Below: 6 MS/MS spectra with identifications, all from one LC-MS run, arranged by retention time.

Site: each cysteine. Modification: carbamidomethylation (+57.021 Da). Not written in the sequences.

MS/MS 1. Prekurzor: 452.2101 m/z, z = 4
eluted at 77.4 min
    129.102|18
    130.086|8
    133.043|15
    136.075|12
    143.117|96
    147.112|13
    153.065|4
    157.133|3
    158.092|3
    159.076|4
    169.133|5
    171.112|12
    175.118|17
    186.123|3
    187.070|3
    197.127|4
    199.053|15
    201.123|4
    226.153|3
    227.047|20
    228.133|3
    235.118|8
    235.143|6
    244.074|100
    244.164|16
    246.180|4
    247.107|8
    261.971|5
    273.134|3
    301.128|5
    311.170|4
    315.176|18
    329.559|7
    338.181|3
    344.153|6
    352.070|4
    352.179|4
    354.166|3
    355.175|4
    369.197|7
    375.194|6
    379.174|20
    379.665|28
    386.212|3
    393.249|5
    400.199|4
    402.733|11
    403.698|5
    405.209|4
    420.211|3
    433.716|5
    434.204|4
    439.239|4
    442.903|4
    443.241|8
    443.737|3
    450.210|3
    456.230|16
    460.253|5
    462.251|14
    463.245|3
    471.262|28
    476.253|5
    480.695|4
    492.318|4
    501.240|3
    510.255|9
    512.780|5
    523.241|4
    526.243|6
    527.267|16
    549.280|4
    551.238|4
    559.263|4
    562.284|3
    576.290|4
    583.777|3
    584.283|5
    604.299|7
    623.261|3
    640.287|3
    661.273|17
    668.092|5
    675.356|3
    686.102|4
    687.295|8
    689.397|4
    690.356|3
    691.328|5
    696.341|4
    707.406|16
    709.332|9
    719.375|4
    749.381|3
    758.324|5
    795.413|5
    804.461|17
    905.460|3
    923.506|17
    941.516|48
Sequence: VYHHTAPVNM(+15.99)NFGM(+15.99)R
Match probability: 0.90
Mods: oxidation on M10 and oxidation on M14 | Theoretical neutral mass: 1804.8137 Da | Precursor error: -1.4 ppm | Share of listed intensity explained: 15% | Measured neutral mass: 1804.811 Da
Annotation:
m/z 379.174: y3
m/z 315.176: y3-CH4SO
m/z 175.118: y1
m/z 136.075: immonium Y
m/z 510.255: b9++
m/z 709.332: b6
m/z 526.243: y4
m/z 235.143: a2
m/z 403.698: b7++
m/z 691.328: b6-H2O
m/z 153.065: y2-NH3++
m/z 355.175: b6++
m/z 576.290: y5-CH4SO
m/z 400.199: b3
m/z 905.460: b8
m/z 158.092: y1-NH3
m/z 640.287: y5
m/z 583.777: b10++
m/z 623.261: y5-NH3

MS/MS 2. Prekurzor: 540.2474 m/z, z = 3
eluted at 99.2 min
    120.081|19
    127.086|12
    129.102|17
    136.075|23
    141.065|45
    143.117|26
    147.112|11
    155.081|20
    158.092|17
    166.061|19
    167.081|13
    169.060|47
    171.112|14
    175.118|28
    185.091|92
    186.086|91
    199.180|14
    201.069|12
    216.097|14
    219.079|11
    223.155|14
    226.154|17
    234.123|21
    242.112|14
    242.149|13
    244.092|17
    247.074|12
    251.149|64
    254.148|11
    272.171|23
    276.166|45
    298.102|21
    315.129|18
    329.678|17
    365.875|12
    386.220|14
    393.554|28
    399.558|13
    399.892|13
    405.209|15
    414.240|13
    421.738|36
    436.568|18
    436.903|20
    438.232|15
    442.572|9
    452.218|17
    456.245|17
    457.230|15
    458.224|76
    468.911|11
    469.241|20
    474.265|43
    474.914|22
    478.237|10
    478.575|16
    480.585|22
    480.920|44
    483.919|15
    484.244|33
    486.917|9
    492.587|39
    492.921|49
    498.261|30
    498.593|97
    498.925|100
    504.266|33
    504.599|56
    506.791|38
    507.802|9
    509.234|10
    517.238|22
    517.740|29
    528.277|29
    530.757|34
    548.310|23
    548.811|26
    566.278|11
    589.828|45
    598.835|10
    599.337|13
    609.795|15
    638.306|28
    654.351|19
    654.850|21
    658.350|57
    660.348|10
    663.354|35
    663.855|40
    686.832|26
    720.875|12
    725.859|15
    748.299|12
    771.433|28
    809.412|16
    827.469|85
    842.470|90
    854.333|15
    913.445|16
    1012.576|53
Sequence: MDPGSAFGTGSHPTTR
Match probability: 0.90
Mods: none | Theoretical neutral mass: 1617.7206 Da | Precursor error: -0.1 ppm | Share of listed intensity explained: 15% | Measured neutral mass: 1617.720 Da
Annotation:
m/z 458.224: y14+++
m/z 276.166: y2
m/z 474.265: y4
m/z 530.757: y10++
m/z 175.118: y1
m/z 638.306: y13++
m/z 686.832: y14++
m/z 120.081: immonium F
m/z 158.092: y1-NH3
m/z 913.445: y9
m/z 457.230: y9++
m/z 609.795: y12++
m/z 247.074: b2
m/z 219.079: a2
m/z 566.278: y11++

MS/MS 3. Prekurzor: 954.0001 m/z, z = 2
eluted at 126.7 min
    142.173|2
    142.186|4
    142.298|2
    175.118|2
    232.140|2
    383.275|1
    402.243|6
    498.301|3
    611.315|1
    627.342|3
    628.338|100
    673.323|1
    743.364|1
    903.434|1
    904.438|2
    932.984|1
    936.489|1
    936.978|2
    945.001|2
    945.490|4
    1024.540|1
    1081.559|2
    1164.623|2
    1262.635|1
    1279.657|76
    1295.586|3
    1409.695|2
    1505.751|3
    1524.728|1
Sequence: LIRDEQAGPLADPEAVGR
Match probability: 0.99
Mods: none | Theoretical neutral mass: 1905.9908 Da | Precursor error: -2.7 ppm | Share of listed intensity explained: 92% | Measured neutral mass: 1905.986 Da
Annotation:
m/z 628.338: y6
m/z 1279.657: b12
m/z 402.243: y4
m/z 945.490: prec-NH3++
m/z 498.301: b4
m/z 627.342: b5
m/z 1505.751: b14
m/z 1409.695: y14
m/z 175.118: y1
m/z 945.001: prec-H2O++
m/z 1081.559: y11
m/z 232.140: y2
m/z 1164.623: b11
m/z 1024.540: y10
m/z 611.315: y6-NH3
m/z 383.275: b3
m/z 1524.728: y15
m/z 1262.635: b12-NH3
m/z 743.364: y7

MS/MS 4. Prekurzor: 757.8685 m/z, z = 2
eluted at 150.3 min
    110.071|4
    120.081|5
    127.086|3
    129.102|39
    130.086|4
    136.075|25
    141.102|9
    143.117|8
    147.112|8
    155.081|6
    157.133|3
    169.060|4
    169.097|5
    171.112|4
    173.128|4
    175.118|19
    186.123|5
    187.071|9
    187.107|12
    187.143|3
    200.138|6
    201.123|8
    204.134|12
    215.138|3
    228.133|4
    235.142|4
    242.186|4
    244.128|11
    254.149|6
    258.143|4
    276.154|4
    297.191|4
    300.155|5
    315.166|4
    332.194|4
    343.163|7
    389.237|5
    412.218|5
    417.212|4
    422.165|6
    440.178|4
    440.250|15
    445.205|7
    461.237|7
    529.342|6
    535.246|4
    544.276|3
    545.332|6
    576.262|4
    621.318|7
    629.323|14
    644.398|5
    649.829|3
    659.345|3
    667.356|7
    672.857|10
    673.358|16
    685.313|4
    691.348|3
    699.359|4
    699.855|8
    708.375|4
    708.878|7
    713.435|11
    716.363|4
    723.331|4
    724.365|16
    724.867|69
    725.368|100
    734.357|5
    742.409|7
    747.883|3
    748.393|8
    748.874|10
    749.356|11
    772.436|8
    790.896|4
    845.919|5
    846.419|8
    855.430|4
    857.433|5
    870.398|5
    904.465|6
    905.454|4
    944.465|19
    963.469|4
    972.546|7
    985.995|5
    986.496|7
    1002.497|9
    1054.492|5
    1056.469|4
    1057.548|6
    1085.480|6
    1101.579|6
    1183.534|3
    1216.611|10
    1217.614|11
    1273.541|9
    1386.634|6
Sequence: KLGMSQFFDEQGK
Match probability: 0.90
Mods: none | Theoretical neutral mass: 1513.7235 Da | Precursor error: -0.7 ppm | Share of listed intensity explained: 20% | Measured neutral mass: 1513.722 Da
Annotation:
m/z 129.102: y1-H2O
m/z 204.134: y2
m/z 187.107: y2-NH3
m/z 749.356: prec-NH3++
m/z 748.874: prec-H2O++
m/z 1273.541: y11
m/z 147.112: y1
m/z 461.237: y4
m/z 1386.634: y12
m/z 1085.480: y9
m/z 186.123: y2-H2O
m/z 1054.492: b9
m/z 870.398: y7
m/z 120.081: immonium F
m/z 315.166: y3-NH3
m/z 130.086: y1-NH3
m/z 576.262: y5
m/z 685.313: y12-NH3++
m/z 242.186: b2
m/z 723.331: y6
m/z 332.194: y3
m/z 1183.534: b10

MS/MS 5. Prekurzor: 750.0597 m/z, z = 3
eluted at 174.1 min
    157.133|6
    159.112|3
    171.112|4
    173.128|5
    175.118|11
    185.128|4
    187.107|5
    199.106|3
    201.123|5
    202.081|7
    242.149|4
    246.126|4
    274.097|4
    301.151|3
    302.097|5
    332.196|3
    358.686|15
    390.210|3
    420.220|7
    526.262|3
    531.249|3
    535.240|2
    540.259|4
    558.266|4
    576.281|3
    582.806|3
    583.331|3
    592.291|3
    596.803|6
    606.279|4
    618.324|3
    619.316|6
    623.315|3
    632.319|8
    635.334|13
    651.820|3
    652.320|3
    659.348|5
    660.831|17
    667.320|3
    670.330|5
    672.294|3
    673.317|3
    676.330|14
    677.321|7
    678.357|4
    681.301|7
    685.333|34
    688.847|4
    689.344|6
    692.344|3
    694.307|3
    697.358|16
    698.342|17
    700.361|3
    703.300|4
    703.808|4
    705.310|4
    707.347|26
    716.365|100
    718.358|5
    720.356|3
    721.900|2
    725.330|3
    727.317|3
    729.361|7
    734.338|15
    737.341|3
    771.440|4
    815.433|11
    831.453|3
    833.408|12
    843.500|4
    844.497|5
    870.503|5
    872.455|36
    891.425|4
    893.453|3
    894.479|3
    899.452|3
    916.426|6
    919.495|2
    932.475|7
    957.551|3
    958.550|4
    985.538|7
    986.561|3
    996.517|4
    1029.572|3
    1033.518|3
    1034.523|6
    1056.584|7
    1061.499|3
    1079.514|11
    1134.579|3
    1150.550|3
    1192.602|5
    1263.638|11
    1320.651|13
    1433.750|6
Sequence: CLNGLKETYIALGVPTQSAGR
Match probability: 0.99
Mods: only the fixed ones | Theoretical neutral mass: 2247.1682 Da | Precursor error: -4.8 ppm | Share of listed intensity explained: 38% | Measured neutral mass: 2247.157 Da
Annotation:
m/z 716.365: y7
m/z 872.455: y9
m/z 358.686: y7++
m/z 175.118: y1
m/z 815.433: y8
m/z 1079.514: b9
m/z 1263.638: b11
m/z 632.319: b11++
m/z 985.538: y10
m/z 1056.584: y11
m/z 1433.750: b13
m/z 596.803: b10++
m/z 619.316: y6
m/z 1192.602: b10
m/z 246.126: a2
m/z 558.266: b5
m/z 540.259: b9++
m/z 242.149: int. ALG
m/z 390.210: y4
m/z 623.315: b11-H2O++
m/z 531.249: b9-H2O++
m/z 1061.499: b9-H2O
m/z 301.151: y6-H2O++

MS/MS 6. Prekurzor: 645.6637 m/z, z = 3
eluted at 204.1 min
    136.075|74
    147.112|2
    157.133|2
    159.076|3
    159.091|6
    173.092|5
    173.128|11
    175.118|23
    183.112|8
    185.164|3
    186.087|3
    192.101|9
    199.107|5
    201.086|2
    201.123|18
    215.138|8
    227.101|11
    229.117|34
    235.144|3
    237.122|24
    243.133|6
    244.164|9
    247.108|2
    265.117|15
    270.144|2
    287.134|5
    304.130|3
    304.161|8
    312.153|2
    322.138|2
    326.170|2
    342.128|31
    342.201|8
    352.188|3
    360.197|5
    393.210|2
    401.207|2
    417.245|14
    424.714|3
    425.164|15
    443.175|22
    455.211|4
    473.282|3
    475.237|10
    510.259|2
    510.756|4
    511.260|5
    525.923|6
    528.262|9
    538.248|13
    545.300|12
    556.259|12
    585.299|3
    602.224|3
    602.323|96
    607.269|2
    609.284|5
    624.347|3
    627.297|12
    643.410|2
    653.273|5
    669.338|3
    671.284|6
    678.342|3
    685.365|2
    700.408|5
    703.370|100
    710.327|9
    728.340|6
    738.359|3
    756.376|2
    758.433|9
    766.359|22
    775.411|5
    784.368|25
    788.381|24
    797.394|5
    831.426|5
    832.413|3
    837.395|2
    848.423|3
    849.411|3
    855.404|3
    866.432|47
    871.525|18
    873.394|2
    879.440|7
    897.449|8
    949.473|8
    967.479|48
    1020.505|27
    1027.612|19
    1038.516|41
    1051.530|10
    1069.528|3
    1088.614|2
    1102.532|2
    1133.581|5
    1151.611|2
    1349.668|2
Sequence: LDLPEDTIATYTGQLER
Match probability: 0.99
Mods: none | Theoretical neutral mass: 1933.9633 Da | Precursor error: +3.1 ppm | Share of listed intensity explained: 79% | Measured neutral mass: 1933.969 Da
Annotation:
m/z 703.370: y6
m/z 602.323: y5
m/z 136.075: immonium Y
m/z 967.479: y8
m/z 866.432: y7
m/z 1038.516: y9
m/z 229.117: b2
m/z 342.128: int. PED
m/z 1020.505: y9-H2O
m/z 784.368: b7
m/z 237.122: int. TY-CO
m/z 788.381: y14-H2O++
m/z 175.118: y1
m/z 766.359: b7-H2O
m/z 443.175: int. PEDT
m/z 201.123: a2
m/z 265.117: int. TY
m/z 417.245: y3
m/z 545.300: y4
m/z 627.297: int. PEDTIA
m/z 556.259: int. PEDTI
m/z 227.101: int. PE
m/z 475.237: y8-H2O++
m/z 1051.530: b10-H2O
m/z 949.473: y8-H2O
m/z 342.201: b3
m/z 897.449: b8
m/z 304.161: y2
m/z 215.138: int. TI
m/z 879.440: b8-H2O
m/z 243.133: int. LE
m/z 199.107: int. PE-CO
m/z 511.260: y9-H2O++ isotope
m/z 1133.581: y10-H2O
m/z 173.092: int. AT
m/z 287.134: y2-NH3
m/z 797.394: y14++
m/z 455.211: int. DLPE
m/z 510.756: y9-H2O++
m/z 304.130: int. YTG-H2O
m/z 352.188: y6++
m/z 849.411: y7-NH3
m/z 585.299: y5-NH3
m/z 186.087: int. GQ
m/z 848.423: y7-H2O
m/z 1069.528: b10
m/z 159.076: int. TG
m/z 424.714: y7-H2O++
m/z 247.108: int. TY-H2O
m/z 756.376: a7
m/z 326.170: int. DLP
m/z 1151.611: y10
m/z 1349.668: y12-H2O
m/z 685.365: y6-H2O
m/z 322.138: int. YTG

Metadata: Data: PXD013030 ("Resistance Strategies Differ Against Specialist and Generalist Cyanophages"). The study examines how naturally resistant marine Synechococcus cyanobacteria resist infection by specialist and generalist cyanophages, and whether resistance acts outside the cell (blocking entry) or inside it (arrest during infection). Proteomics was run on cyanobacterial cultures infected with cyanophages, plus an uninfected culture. The protease used was trypsin. Instrument: Q Exactive, HCD.